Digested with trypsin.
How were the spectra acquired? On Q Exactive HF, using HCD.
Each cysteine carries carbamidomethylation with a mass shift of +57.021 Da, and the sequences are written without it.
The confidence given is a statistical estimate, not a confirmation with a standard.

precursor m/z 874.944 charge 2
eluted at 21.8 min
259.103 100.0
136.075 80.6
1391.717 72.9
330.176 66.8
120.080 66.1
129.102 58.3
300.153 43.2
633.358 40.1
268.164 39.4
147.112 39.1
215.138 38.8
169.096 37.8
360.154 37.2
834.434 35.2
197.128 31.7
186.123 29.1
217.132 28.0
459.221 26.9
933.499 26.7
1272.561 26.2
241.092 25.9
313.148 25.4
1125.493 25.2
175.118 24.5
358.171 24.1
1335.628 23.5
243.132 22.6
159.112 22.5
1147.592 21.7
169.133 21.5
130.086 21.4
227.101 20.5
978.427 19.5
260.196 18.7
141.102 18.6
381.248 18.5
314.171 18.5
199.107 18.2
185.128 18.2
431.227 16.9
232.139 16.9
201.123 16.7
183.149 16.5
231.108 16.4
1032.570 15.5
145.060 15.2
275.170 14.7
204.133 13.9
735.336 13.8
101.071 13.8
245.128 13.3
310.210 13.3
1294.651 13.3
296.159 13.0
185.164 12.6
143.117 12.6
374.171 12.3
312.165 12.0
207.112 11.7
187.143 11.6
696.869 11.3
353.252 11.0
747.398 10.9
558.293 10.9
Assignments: F immonium at 120.080 | y_1-H2O at 129.102 | y_1-NH3 at 130.086 | b_2 at 145.060 | y_1 at 147.112 | a_3 at 231.108 | b_3-H2O at 241.092 | b_3 at 259.103 | y_2 at 260.196 | a_4 at 330.176 | b_4 at 358.171 | internal PFD at 360.154 | internal PEF at 374.171 | internal VPFD at 459.221 | internal PFDVV at 558.293 | y_5 at 633.358 | y_6 at 747.398 | y_7 at 834.434 | y_8 at 933.499 | y_9 at 1032.570 | y_10 at 1147.592 | y_12 at 1391.717
Ranked matches:
1. GSNVPFDVVSNPEFLK (secure, 99%)
Elemental formula: C80H121N19O25
Calculated mass: 1747.8781 Da
Share of listed intensity explained: 46%
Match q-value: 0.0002
Residues whose order the peaks leave open: G1-S2, P5-F6, P12-F14
Probably co-isolated: EIAYFFNESEICAR [z=2] - y_1 at 175.118 | b_2 at 243.132 | b_3 at 314.171 | y_8 at 978.427 | y_9 at 1125.493 | y_10 at 1272.561